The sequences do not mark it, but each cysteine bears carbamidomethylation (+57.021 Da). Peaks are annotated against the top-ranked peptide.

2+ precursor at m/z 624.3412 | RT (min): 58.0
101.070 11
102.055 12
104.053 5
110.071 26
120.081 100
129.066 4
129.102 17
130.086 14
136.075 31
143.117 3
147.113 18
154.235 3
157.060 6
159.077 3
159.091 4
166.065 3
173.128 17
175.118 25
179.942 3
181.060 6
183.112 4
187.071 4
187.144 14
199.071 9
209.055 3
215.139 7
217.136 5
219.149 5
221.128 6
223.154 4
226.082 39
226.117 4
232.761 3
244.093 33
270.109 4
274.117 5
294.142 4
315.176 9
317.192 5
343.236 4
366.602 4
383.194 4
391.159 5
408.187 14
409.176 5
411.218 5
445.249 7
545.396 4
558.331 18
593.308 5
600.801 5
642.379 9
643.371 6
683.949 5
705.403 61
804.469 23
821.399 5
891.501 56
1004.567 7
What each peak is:
immonium F: 120.081
y6: 705.403
y8: 891.501
b2-H2O: 226.082
b2: 244.093
y1: 175.118
y7: 804.469
y5: 558.331
a1: 102.055
immonium Q: 101.070
y4: 445.249
y3: 317.192
Rank 1: ENLSVFIQAAR
How sure: secure
Runners-up: none found
Theoretical neutral mass: 1246.6670 Da; Precursor mass error: +0.7 ppm; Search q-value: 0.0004; Measured neutral mass: 1246.668 Da

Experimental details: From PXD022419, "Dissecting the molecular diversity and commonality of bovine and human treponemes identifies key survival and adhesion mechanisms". Enzymatic digestion was performed using trypsin. Spectrometer: Q Exactive.